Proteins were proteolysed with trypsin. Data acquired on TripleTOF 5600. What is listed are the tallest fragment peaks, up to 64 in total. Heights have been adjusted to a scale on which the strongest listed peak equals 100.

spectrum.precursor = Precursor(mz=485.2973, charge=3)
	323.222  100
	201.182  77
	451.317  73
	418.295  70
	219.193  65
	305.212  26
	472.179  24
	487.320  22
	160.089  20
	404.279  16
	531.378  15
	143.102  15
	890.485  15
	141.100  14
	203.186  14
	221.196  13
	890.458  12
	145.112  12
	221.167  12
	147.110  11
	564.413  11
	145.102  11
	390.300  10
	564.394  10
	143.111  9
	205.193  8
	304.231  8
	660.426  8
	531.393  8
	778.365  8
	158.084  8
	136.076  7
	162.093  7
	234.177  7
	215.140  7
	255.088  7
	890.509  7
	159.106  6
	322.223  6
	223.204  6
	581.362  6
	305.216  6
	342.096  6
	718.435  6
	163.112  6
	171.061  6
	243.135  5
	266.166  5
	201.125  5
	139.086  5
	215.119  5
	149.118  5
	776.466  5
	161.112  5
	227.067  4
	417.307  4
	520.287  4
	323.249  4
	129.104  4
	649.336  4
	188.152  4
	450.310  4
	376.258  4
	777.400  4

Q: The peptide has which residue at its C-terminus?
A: It is lysine (K).

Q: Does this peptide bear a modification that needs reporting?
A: Yes. Modification entry: an iTRAQ 8-plex tag on the N-terminus and an iTRAQ 8-plex tag on K7.

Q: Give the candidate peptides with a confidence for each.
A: [iTRAQ8plex]-ILEDDLK[iTRAQ8plex] (high, 98%)

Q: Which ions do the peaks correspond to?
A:
  451.317 y1
  564.394 y2
  418.295 b1
  531.378 b2
  660.426 b3
  890.485 b5
  390.300 a1
  305.212 cleaved tag

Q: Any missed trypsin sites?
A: None.